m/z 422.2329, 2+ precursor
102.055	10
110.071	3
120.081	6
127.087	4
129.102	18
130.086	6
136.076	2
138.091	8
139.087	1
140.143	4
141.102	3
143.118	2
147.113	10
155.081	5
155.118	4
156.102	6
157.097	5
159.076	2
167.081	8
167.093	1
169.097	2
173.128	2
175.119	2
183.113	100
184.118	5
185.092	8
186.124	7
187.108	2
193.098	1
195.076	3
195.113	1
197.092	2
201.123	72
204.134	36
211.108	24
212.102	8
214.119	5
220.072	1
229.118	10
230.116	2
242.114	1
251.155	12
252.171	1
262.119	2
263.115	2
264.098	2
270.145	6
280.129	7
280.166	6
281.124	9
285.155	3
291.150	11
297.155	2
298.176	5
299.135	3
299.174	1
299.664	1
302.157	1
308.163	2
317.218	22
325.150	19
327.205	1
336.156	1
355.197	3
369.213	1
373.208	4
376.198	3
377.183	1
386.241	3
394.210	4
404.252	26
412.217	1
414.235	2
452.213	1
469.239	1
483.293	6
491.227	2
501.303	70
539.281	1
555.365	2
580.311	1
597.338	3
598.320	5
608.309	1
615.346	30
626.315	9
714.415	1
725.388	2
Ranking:
* EVNPSLGK: confident
Modified residues: none
Elemental formula: C36H62N10O13
Precursor error: +1.7 ppm
Bonds covered: 7 of 7
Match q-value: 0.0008
Protein: Arginase-1 (ARG1, P05089)
Position in protein: 277-284
Peak assignments: 147.113 y1 | 204.134 y2 | 317.218 y3 | 404.252 y4 | 501.303 y5 | 251.155 y5++ | 615.346 y6 | 714.415 y7 | 229.118 b2 | 129.102 y1-H2O | 130.086 y1-NH3 | 186.124 y2-H2O | 187.108 y2-NH3 | 386.241 y4-H2O | 483.293 y5-H2O | 597.338 y6-H2O | 598.320 y6-NH3 | 299.174 y6-H2O++ | 299.664 y6-NH3++ | 211.108 b2-H2O | 325.150 b3-H2O | 102.055 a1 | 201.123 a2 | 157.097 internal PS-CO | 167.081 internal PS-H2O | 185.092 internal PS | 212.102 internal NP | 214.119 internal VN | 280.166 internal PSL-H2O | 281.124 internal NPS-H2O | 298.176 internal PSL | 299.135 internal NPS | 355.197 internal PSLG | 412.217 internal NPSL

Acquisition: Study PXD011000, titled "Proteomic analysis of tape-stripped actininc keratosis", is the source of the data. Sample: Homo sapiens. The sample: material: skin stratum corneum (tape strip); clinical group: actinic keratosis lesion. Proteolysis: trypsin. Spectra from Q Exactive, fragmentation method HCD.